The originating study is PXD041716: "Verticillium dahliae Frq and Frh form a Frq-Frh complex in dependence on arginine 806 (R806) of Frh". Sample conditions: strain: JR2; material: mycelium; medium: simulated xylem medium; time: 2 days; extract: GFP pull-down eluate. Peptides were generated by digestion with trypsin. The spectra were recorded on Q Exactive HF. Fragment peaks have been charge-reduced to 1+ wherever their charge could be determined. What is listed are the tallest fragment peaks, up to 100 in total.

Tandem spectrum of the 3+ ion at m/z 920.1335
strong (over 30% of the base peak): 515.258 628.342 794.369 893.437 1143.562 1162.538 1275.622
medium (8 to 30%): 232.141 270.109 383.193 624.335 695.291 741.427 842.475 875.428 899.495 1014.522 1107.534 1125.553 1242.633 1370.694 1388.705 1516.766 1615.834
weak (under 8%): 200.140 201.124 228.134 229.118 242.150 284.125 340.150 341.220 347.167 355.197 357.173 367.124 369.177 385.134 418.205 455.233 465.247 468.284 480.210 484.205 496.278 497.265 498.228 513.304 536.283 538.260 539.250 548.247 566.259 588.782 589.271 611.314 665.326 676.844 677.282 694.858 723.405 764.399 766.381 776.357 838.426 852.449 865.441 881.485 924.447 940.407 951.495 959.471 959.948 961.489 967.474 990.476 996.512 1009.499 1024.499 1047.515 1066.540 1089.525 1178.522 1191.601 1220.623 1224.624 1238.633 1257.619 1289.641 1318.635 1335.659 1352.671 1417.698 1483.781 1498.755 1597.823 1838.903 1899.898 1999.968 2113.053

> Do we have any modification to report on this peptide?
No reportable modification.

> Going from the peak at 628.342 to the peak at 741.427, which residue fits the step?
A difference of 113.085 is observed; it matches leucine or isoleucine (L/I), residue mass 113.084.

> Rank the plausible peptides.
EVEAHEVVPGDILQVEDGTIIPADGR
Certainty: 0.99

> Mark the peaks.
{"200.140": "internal-QV-CO", "201.124": "a_2", "228.134": "internal-QV", "229.118": "b_2", "232.141": "y_2", "242.150": "internal-LQ", "270.109": "internal-PGD", "284.125": "internal-PAD", "340.150": "b_3-H2O", "341.220": "internal-LQV", "347.167": "y_3", "369.177": "internal-VPGD", "383.193": "internal-PGDI", "418.205": "y_4", "465.247": "internal-HEVV", "496.278": "internal-PGDIL", "498.228": "y_5-NH3", "515.258": "y_5", "538.260": "a_5", "548.247": "b_5-H2O", "566.259": "b_5", "611.314": "y_6-NH3", "624.335": "internal-PGDILQ", "628.342": "y_6", "676.844": "y_13-H2O^2+", "694.858": "b_13^2+", "741.427": "y_7", "776.357": "b_7-H2O", "794.369": "b_7", "842.475": "y_8", "865.441": "a_8", "875.428": "b_8-H2O", "881.485": "y_9-H2O", "893.437": "b_8", "899.495": "y_9", "996.512": "y_10-H2O", "1009.499": "b_19^2+", "1014.522": "y_10", "1047.515": "b_10", "1125.553": "y_11-H2O", "1143.562": "y_11", "1162.538": "b_11", "1224.624": "y_12-H2O", "1242.633": "y_12", "1257.619": "b_12-H2O", "1275.622": "b_12", "1352.671": "y_13-H2O", "1370.694": "y_13", "1388.705": "b_13", "1483.781": "y_14", "1498.755": "b_14-H2O", "1516.766": "b_14", "1597.823": "b_15-H2O", "1615.834": "b_15", "1899.898": "b_18-NH3", "1999.968": "b_19-H2O", "2113.053": "b_20-H2O"}

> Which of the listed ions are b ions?
b2, b5, b7, b8, b10, b11, b12, b13, b14, b15 and b19.

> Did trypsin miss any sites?
No missed sites.